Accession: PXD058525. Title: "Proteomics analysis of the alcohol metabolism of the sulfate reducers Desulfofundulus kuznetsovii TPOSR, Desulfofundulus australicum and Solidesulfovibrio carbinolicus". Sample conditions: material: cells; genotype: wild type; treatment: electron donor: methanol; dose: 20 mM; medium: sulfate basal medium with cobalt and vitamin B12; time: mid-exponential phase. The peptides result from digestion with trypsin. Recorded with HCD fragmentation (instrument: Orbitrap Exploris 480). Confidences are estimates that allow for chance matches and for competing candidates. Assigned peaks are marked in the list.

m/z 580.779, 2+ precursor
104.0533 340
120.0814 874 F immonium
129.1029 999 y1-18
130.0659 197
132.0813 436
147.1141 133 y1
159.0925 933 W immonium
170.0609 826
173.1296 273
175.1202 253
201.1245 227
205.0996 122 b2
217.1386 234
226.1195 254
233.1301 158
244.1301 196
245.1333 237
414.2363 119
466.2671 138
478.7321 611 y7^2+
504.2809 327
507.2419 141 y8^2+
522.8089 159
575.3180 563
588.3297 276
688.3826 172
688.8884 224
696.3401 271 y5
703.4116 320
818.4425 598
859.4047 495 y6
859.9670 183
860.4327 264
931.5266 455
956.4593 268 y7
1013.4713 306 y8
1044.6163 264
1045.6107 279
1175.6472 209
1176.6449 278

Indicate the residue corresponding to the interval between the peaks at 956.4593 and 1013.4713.
Observed 57.0120, residue mass 57.0215, matched to glycine (G).

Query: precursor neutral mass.
It comes to 1159.543 Da, via (m/z − 1.00728) × 2.

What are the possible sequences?
1. FGPYDWTFK [firm]
Likely also present: WADKVGGDISIMLLDKASLER, 4+, precursor 580.07. Ions: y1 at 175.1202, y4 at 504.2809, y5 at 575.3180, y6 at 703.4116, y7 at 818.4425, y8 at 931.5266, y9 at 1044.6163, y10 at 1175.6472